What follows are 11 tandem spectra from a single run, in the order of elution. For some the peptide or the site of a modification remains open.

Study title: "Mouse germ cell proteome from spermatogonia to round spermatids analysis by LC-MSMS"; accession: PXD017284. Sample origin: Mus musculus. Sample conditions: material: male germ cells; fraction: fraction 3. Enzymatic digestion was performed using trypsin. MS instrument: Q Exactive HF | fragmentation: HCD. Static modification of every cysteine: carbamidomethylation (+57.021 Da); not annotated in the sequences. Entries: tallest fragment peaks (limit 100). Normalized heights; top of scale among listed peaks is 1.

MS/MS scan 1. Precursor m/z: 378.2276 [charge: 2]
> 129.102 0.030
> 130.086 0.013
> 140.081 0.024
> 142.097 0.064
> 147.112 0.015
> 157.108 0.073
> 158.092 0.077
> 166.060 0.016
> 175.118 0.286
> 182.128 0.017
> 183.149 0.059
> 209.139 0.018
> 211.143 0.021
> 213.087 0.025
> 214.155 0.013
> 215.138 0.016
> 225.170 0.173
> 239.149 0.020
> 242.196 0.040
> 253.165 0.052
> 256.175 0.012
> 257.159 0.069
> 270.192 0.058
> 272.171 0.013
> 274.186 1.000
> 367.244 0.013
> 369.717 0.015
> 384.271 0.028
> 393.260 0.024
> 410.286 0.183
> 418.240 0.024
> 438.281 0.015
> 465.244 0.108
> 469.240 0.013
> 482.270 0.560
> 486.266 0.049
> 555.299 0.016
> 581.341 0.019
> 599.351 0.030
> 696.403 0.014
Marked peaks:
m/z 175.118: y1 +R
m/z 274.186: y2 +V
m/z 482.270: b5
m/z 581.341: b6 +V
m/z 157.108: y1-H2O
m/z 158.092: y1-NH3
m/z 256.175: y2-H2O
m/z 257.159: y2-NH3
m/z 465.244: b5-NH3
m/z 369.717: precursor-NH3^2+
Putative peptide: GKPQAVR
Assignment confidence: 40%
Alternative assignments: another sequence or form [60%]

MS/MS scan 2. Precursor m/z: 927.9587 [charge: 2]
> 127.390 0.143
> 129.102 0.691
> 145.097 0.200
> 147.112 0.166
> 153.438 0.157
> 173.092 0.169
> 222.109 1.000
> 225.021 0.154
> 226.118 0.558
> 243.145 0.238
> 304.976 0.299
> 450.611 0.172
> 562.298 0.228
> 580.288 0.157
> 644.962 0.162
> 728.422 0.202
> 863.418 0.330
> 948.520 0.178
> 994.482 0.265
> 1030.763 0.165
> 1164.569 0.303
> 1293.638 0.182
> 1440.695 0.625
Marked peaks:
m/z 147.112: y1 +K
m/z 580.288: y6
m/z 994.482: y10
m/z 1164.569: y12 +GL
m/z 1293.638: y13 +E
m/z 1440.695: y14 +F
m/z 173.092: b2 +TA
m/z 562.298: b5 +NKF
m/z 129.102: y1-H2O
m/z 145.097: a2
Putative peptide: TANKFEGLSQQASTSSAK
Assignment confidence: 90%
Alternative assignments: nothing close
PTMs: none; Precursor mass error: -4.9 ppm

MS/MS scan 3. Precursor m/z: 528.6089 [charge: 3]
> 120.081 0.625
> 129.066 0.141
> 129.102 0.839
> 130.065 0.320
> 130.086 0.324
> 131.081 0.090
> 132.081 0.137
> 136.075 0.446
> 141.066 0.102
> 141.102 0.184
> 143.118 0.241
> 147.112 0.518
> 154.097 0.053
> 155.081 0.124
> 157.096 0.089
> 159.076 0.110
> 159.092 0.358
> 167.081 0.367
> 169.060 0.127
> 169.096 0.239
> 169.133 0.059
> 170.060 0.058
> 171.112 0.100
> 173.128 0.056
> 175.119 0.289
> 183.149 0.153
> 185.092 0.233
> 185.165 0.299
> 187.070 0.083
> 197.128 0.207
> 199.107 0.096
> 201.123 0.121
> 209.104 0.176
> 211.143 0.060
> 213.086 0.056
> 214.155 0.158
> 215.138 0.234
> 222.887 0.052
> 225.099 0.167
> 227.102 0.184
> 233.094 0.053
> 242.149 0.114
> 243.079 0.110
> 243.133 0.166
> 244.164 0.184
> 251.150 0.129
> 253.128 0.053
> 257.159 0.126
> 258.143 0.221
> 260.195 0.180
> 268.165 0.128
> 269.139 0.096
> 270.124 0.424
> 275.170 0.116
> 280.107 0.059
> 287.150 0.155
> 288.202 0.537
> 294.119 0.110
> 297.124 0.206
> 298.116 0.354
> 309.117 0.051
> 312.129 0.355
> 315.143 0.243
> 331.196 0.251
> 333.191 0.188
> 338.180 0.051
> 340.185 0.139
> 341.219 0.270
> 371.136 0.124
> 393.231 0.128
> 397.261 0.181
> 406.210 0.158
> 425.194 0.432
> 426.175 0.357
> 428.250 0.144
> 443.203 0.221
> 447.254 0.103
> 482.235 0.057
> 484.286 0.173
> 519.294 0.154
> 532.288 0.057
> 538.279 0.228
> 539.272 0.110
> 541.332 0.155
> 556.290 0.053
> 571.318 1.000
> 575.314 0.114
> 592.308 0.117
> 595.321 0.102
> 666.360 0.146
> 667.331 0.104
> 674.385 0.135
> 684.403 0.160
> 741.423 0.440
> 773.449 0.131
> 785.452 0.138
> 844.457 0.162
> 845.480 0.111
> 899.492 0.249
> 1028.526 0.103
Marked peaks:
m/z 147.112: y1 +K
m/z 260.195: y2 +L
m/z 397.261: y3 +H
m/z 484.286: y4 +S
m/z 571.318: y5 +S
m/z 684.403: y6 +I
m/z 741.423: y7 +G
m/z 899.492: y9 +GT
m/z 1028.526: y10 +E
m/z 315.143: b2 +QW
m/z 443.203: b3 +Q
m/z 556.290: b4 +I
m/z 129.102: y1-H2O
m/z 130.086: y1-NH3
m/z 298.116: b2-NH3
m/z 425.194: b3-H2O
m/z 426.175: b3-NH3
m/z 538.279: b4-H2O
m/z 287.150: a2
m/z 258.143: int GIS
m/z 294.119: int SSH-H2O
m/z 312.129: int SSH
m/z 338.180: int SHL
m/z 159.092: imm. W
Putative peptide: QWQIEGTGISSHLK
Assignment confidence: 99%
Alternative assignments: nothing close
PTMs: none; Precursor mass error: -3.5 ppm

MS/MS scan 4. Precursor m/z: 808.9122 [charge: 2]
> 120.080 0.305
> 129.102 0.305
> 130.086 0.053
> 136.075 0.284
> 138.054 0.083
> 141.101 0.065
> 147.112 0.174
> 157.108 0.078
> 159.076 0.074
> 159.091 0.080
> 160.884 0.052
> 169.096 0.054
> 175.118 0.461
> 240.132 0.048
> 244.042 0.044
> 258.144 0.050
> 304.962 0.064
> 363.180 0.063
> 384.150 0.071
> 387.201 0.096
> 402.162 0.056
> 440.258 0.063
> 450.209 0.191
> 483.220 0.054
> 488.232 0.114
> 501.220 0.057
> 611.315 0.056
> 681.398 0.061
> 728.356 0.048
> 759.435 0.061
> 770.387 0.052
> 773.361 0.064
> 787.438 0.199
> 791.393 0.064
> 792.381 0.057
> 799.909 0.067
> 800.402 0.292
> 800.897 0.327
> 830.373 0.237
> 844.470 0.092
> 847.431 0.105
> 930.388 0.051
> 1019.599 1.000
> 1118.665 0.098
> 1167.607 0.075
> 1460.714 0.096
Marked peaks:
m/z 175.118: y1 +R
m/z 363.180: y3 +MG
m/z 450.209: y4 +S
m/z 773.361: y7 +PPE
m/z 830.373: y8 +G
m/z 1460.714: y13
m/z 787.438: b6
m/z 844.470: b7 +G
m/z 1167.607: b10 +PPE
m/z 157.108: y1-H2O
m/z 799.909: precursor-H2O^2+
m/z 800.402: precursor-NH3^2+
m/z 120.080: imm. F
m/z 800.897: precursor-NH3^2+ 13C
Putative peptide: RFQILEGPPESMGR
Assignment confidence: 90%
Alternative assignments: nothing close
PTMs: none; Precursor mass error: -2.6 ppm

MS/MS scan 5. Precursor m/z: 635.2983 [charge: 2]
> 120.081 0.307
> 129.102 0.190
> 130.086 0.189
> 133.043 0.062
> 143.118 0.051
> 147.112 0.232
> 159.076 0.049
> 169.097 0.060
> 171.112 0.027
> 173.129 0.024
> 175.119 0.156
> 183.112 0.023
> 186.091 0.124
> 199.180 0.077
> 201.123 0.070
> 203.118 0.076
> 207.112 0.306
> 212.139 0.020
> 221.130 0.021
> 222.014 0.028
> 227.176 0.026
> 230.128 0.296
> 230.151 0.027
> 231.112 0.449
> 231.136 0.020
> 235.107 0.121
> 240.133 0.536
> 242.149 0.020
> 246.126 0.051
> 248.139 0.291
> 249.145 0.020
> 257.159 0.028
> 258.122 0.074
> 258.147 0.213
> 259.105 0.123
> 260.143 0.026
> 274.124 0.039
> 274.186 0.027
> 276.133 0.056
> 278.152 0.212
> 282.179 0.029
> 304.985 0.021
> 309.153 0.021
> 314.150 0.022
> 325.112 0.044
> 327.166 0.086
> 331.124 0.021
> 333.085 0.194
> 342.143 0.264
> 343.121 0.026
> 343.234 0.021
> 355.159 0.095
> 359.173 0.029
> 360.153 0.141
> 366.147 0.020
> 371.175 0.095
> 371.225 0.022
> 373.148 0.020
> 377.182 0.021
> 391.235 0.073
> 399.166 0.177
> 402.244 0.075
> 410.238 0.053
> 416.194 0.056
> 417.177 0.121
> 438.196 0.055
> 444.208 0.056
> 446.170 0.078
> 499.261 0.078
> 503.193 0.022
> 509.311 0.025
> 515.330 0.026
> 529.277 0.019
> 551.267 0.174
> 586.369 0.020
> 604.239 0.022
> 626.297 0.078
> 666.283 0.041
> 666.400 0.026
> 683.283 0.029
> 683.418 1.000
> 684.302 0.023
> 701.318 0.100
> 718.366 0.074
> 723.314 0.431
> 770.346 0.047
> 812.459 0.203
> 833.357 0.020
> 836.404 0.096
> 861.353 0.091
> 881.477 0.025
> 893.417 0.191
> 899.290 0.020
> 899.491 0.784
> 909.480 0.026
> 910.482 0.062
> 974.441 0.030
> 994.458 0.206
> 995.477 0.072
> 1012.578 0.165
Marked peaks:
m/z 147.112: y1 +K
m/z 278.152: y2 +M
m/z 391.235: y3 +I
m/z 551.267: y4 +C
m/z 723.314: y6 +GD
m/z 836.404: y7 +L
m/z 893.417: y8 +G
m/z 994.458: y9 +T
m/z 276.133: b2 +QF
m/z 377.182: b3 +T
m/z 129.102: y1-H2O
m/z 130.086: y1-NH3
m/z 260.143: y2-H2O
m/z 258.122: b2-H2O
m/z 259.105: b2-NH3
m/z 359.173: b3-H2O
m/z 360.153: b3-NH3
m/z 416.194: b4-H2O
m/z 417.177: b4-NH3
m/z 529.277: b5-H2O
m/z 701.318: b7-H2O
m/z 861.353: b8-H2O
m/z 974.441: b9-H2O
m/z 248.139: a2
m/z 626.297: precursor-H2O^2+
m/z 333.085: int GDC
m/z 446.170: int LGDC
m/z 120.081: imm. F
m/z 133.043: imm. C(cam)
Putative peptide: QFTGLGDCIMK
Assignment confidence: 99%
Alternative assignments: nothing close
PTMs: only the fixed ones; Precursor mass error: -5.7 ppm
Probable co-eluting peptide: GSLLSEPAIQVR/2 at m/z 635.36, with y1 175.119, y2 274.186, b4 371.225, y3 402.244, y4 515.330, y5 586.369, y6 683.418, y7 812.459, y8 899.491, y9 1012.578

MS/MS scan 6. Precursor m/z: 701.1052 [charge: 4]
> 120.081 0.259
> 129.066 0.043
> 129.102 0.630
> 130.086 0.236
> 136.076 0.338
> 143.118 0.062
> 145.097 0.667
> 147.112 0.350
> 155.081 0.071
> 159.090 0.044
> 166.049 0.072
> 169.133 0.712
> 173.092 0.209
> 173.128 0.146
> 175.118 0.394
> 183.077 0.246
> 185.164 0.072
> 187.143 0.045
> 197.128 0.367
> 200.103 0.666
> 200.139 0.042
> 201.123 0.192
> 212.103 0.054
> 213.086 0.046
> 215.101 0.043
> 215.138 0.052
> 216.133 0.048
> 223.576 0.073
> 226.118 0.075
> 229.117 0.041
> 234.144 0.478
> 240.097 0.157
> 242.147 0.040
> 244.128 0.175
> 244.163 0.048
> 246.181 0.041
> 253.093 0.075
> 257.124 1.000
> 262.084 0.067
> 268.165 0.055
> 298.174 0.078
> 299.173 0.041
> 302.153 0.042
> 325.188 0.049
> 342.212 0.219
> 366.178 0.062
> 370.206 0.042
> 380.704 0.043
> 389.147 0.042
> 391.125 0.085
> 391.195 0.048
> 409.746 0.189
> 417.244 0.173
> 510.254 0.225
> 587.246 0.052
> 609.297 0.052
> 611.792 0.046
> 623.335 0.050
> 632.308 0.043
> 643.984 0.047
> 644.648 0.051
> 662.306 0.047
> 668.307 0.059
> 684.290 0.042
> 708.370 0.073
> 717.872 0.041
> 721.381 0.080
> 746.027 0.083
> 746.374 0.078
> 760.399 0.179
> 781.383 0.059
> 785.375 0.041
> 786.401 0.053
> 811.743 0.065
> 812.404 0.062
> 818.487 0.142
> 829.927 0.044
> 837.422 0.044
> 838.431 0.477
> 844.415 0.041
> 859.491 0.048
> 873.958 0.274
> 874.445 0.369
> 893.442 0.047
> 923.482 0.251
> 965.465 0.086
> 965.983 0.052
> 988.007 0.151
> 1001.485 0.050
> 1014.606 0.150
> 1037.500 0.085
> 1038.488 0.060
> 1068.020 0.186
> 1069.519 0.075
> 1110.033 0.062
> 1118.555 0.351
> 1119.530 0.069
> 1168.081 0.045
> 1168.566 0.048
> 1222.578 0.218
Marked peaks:
m/z 175.118: y1 +R
m/z 417.244: y3 +LE
m/z 721.381: y11^2+
m/z 838.431: y13^2+ +PH
m/z 873.958: y14^2+ +A
m/z 923.482: y15^2+ +V
m/z 988.007: y16^2+ +E
m/z 1068.020: y17^2+ +C
m/z 1118.555: y18^2+ +T
m/z 746.027: y18^3+
m/z 1168.081: y19^2+ +V
m/z 200.103: b2 +AQ
m/z 257.124: b3 +G
m/z 370.206: b4 +L
m/z 829.927: y13-NH3^2+
m/z 1110.033: y18-NH3^2+
m/z 183.077: b2-NH3
m/z 240.097: b3-NH3
m/z 1037.500: b10-H2O
m/z 1038.488: b10-NH3
m/z 342.212: a4
m/z 268.165: int GLP
m/z 298.174: int PVT
m/z 299.173: int QGL
m/z 389.147: int CEV
m/z 391.125: int TCE
m/z 587.246: int PVTCE
m/z 120.081: imm. F
Putative peptide: AQGLPVTCEVAPHHLFLNREDLER
Assignment confidence: 99%
Alternative assignments: nothing close
PTMs: only the fixed ones; Precursor mass error: -5.8 ppm

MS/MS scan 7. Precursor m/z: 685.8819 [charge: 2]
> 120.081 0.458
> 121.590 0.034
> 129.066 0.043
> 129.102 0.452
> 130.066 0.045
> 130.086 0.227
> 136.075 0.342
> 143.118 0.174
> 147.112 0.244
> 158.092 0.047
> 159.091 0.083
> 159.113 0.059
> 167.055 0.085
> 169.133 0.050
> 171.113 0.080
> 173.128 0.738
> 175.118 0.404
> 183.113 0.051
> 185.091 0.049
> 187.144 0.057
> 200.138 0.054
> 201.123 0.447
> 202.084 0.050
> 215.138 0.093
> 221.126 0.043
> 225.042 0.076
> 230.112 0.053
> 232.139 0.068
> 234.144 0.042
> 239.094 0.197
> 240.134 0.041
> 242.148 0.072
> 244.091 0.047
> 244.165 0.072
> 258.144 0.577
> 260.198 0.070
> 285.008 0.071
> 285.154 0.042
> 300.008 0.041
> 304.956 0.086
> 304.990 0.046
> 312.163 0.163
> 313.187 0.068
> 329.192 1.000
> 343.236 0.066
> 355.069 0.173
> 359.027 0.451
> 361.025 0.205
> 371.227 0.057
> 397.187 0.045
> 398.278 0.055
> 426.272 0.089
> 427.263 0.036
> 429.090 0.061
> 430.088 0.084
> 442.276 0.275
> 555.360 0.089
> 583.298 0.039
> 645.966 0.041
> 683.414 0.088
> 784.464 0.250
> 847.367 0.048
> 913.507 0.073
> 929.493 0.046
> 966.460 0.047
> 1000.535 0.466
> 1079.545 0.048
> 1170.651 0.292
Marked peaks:
m/z 175.118: y1 +R
m/z 232.139: y2 +G
m/z 329.192: y3 +P
m/z 442.276: y4 +I
m/z 555.360: y5 +I
m/z 683.414: y6 +Q
m/z 784.464: y7 +T
m/z 913.507: y8 +E
m/z 1000.535: y9 +S
m/z 1170.651: y11 +GL
m/z 201.123: b2 +SL
m/z 258.144: b3 +G
m/z 371.227: b4 +L
m/z 929.493: b9
m/z 158.092: y1-NH3
m/z 312.163: y3-NH3
m/z 183.113: b2-H2O
m/z 240.134: b3-H2O
m/z 173.128: a2
m/z 343.236: a4
m/z 143.118: int LG-CO
m/z 171.113: int LG
m/z 230.112: int TQ
m/z 242.148: int QI
Putative peptide: SLGLSETQIIPGR
Assignment confidence: 99%
Alternative assignments: nothing close
PTMs: none; Precursor mass error: -5.3 ppm

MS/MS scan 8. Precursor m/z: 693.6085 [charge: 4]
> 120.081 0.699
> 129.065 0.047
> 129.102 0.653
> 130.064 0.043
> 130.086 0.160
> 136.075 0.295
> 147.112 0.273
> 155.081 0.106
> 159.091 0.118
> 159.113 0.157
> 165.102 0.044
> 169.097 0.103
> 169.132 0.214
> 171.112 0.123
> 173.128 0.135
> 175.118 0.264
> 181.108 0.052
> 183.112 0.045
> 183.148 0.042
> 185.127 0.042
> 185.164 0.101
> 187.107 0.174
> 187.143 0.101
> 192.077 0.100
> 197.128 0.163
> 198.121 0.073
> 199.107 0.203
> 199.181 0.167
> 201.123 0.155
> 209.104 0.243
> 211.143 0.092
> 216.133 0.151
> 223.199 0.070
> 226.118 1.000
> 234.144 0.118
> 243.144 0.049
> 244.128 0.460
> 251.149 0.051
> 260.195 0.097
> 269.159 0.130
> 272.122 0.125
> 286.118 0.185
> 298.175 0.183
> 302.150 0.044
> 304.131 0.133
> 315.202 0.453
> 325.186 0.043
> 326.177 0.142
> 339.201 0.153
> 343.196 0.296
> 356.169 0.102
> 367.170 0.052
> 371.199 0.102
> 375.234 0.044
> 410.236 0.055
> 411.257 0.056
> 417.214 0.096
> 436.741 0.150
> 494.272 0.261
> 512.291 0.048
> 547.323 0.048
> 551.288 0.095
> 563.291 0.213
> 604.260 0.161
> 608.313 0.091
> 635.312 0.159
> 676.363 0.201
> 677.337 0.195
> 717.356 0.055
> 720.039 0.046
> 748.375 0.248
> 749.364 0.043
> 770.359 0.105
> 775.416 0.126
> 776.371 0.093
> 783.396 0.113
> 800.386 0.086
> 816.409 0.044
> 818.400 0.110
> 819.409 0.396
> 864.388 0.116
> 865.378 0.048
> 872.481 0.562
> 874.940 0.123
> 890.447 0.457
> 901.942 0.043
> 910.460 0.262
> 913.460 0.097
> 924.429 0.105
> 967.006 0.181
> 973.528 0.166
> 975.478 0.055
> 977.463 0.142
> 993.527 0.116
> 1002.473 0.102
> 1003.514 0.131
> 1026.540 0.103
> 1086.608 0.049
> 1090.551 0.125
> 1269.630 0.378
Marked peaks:
m/z 269.159: y2 +HL
m/z 326.177: y3 +G
m/z 494.272: y5 +PA
m/z 608.313: y6 +N
m/z 816.409: y8 +AH
m/z 1002.473: y10 +GE
m/z 1269.630: y13 +PGL
m/z 635.312: y13^2+
m/z 818.400: y17^2+
m/z 874.940: y18^2+ +L
m/z 910.460: y19^2+ +A
m/z 967.006: y20^2+ +L
m/z 720.039: y22^3+ +PQ
m/z 187.107: b2 +VS
m/z 244.128: b3 +G
m/z 343.196: b4 +V
m/z 251.149: y2-H2O
m/z 901.942: y19-NH3^2+
m/z 169.097: b2-H2O
m/z 226.118: b3-H2O
m/z 325.186: b4-H2O
m/z 159.113: a2
m/z 216.133: a3
m/z 315.202: a4
m/z 272.122: int VGD
m/z 339.201: int PQL
m/z 367.170: int SAAH
m/z 410.236: int PQLA
Putative peptide: VSGVVGDPQLALSAAHPGLGEAHNPAGHL
Assignment confidence: 99%
Alternative assignments: nothing close
PTMs: none; Precursor mass error: -3.7 ppm
Probable co-eluting peptide: TPVLLM(ox)LGQEDR/2 at m/z 694.36, with y1 175.118, b2 199.107, b3 298.175, b4 411.257, y7 864.388, y8 977.463, y9 1090.551

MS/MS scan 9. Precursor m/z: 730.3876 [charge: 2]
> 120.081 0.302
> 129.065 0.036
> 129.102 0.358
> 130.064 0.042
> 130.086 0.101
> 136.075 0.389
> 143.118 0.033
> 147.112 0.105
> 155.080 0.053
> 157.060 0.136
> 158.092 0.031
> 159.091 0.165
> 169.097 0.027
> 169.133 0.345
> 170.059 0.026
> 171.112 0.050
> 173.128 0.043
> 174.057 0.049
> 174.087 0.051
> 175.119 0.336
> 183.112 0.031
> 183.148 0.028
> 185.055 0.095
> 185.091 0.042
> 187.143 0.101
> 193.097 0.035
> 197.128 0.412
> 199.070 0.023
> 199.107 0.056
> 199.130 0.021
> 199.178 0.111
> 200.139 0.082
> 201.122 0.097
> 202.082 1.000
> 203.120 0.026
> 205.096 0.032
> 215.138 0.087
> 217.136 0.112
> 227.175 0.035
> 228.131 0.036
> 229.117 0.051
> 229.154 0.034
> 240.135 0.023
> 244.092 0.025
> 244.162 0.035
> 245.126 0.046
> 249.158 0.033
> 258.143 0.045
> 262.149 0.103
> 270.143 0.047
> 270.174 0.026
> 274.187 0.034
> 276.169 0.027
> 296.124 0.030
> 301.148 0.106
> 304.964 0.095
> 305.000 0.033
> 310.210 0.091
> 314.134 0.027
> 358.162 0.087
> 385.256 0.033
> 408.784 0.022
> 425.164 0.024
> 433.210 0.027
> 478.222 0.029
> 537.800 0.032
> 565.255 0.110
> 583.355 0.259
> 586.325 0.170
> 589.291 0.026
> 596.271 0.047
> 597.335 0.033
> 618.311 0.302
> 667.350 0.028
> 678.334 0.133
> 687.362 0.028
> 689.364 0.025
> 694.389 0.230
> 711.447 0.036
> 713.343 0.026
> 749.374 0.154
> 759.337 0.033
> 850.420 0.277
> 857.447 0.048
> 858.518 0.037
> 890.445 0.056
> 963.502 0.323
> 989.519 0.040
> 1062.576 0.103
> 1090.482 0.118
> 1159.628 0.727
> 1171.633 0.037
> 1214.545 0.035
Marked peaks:
m/z 175.119: y1 +R
m/z 262.149: y2 +S
m/z 478.222: y4 +SE
m/z 565.255: y5 +S
m/z 678.334: y6 +L
m/z 749.374: y7 +A
m/z 850.420: y8 +T
m/z 963.502: y9 +L
m/z 1062.576: y10 +V
m/z 1159.628: y11 +P
m/z 202.082: b2 +SN
m/z 301.148: b3 +V
m/z 158.092: y1-NH3
m/z 245.126: y2-NH3
m/z 185.055: b2-NH3
m/z 174.087: a2
m/z 310.210: int PVL
Putative peptide: SNVPVLTALSSESR
Assignment confidence: 99%
Alternative assignments: nothing close
PTMs: none; Precursor mass error: -4.9 ppm

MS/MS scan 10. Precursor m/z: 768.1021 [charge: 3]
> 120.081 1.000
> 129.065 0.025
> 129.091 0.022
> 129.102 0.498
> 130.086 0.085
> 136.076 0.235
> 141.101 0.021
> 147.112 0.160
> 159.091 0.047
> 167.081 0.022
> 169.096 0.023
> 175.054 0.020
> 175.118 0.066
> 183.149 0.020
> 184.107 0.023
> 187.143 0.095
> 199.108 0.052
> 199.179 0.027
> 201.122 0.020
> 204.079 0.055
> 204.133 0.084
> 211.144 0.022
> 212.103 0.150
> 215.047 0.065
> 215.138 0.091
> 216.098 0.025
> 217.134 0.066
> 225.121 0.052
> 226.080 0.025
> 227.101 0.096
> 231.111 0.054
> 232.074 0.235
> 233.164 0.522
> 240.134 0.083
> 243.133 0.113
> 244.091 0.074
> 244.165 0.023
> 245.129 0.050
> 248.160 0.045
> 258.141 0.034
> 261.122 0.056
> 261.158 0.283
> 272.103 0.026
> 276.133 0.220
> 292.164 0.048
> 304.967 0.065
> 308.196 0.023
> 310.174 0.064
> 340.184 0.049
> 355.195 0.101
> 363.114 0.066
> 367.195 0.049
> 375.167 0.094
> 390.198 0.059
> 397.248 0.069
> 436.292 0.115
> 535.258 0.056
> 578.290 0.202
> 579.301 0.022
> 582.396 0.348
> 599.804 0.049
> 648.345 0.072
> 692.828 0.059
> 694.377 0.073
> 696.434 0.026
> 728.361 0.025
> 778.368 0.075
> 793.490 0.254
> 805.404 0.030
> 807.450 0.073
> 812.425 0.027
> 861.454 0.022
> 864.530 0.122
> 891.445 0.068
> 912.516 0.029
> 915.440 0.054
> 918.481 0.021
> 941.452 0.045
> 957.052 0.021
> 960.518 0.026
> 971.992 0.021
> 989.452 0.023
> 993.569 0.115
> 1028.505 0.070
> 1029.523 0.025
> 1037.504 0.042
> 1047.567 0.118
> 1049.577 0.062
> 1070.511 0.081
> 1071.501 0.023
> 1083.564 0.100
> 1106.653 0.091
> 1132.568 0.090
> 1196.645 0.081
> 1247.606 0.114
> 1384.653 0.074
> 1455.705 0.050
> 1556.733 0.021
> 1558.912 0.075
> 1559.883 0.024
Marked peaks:
m/z 147.112: y1 +K
m/z 582.396: y5
m/z 696.434: y6 +N
m/z 793.490: y7 +P
m/z 397.248: y7^2+
m/z 864.530: y8 +A
m/z 993.569: y9 +E
m/z 1106.653: y10 +L
m/z 1558.912: y14
m/z 957.052: y17^2+ +PEK
m/z 261.158: b2 +FL
m/z 390.198: b3 +E
m/z 1083.564: b9
m/z 1196.645: b10 +I
m/z 129.102: y1-H2O
m/z 130.086: y1-NH3
m/z 233.164: a2
m/z 308.196: int PPL
m/z 340.184: int LEP
m/z 355.195: int PEK
m/z 436.292: int PPLK
m/z 694.377: int PEKPEL
m/z 120.081: imm. F
Putative peptide: FLEPEKPELILEAPNPPLKK
Assignment confidence: 99%
Alternative assignments: nothing close
PTMs: none; Precursor mass error: -6.1 ppm
Probable co-eluting peptide: ACMLTTATAHDGDVNVISWSR/3 at m/z 769.02, with y1 175.118, b2 232.074, b3 363.114, y4 535.258, y5 648.345, y7 861.454, y8 960.518, y10 1132.568, y12 1384.653, y14 1556.733

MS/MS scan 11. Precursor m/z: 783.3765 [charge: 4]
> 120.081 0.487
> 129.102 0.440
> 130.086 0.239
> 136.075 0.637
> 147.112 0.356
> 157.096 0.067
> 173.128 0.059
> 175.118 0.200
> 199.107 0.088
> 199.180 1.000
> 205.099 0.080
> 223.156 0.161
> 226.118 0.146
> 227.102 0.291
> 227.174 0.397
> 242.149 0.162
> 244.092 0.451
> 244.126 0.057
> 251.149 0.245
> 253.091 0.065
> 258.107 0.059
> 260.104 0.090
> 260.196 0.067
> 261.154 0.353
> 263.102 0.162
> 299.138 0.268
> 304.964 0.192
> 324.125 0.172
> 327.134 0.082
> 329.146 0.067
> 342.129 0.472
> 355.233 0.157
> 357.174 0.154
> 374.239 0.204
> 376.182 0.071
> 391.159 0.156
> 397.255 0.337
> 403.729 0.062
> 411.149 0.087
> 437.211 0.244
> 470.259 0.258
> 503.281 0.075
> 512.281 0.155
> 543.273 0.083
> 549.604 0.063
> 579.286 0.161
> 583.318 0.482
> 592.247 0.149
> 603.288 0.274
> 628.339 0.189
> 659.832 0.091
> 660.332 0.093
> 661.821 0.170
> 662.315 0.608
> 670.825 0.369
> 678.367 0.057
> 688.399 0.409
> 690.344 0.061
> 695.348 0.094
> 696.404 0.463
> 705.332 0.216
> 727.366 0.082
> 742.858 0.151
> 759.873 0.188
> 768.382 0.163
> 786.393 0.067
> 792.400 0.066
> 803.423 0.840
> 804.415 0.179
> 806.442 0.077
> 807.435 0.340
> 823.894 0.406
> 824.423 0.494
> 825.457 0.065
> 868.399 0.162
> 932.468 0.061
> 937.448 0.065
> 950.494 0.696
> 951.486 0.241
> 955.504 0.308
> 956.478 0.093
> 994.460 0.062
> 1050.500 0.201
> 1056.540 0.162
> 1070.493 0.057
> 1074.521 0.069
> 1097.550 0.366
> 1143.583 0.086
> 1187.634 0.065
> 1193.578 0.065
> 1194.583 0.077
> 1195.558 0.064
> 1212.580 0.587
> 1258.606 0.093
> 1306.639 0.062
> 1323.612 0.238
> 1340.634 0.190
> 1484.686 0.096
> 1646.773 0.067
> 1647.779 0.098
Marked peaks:
m/z 147.112: y1 +K
m/z 260.196: y2 +I
m/z 397.255: y3 +H
m/z 512.281: y4 +D
m/z 583.318: y5 +A
m/z 696.404: y6 +L
m/z 955.504: y8 +MQ
m/z 1056.540: y9 +T
m/z 1143.583: y10 +S
m/z 1258.606: y11 +D
m/z 1484.686: y13 +PE
m/z 742.858: y13^2+
m/z 327.134: b2 +YY
m/z 592.247: b4 +QH
m/z 705.332: b5 +L
m/z 868.399: b6 +Y
m/z 603.288: b9^2+ +SIH
m/z 659.832: b10^2+ +L
m/z 695.348: b11^2+ +A
m/z 759.873: b12^2+ +E
m/z 1646.773: b13 +Q
m/z 823.894: b13^2+
m/z 549.604: b13^3+
m/z 994.460: b16^2+ +PED
m/z 129.102: y1-H2O
m/z 130.086: y1-NH3
m/z 806.442: y7-H2O
m/z 807.435: y7-NH3
m/z 403.729: y7-H2O^2+
m/z 1050.500: b8-H2O
m/z 299.138: a2
m/z 329.146: int AEQ
m/z 342.129: int PED
m/z 437.211: int LADH
m/z 136.075: imm. Y
m/z 660.332: b10^2+ 13C
m/z 1647.779: b13 13C
Putative peptide: YYQHLYSIHLAEQPEDSTMQLADHIK
Assignment confidence: 99%
Alternative assignments: nothing close
PTMs: none; Precursor mass error: -3.1 ppm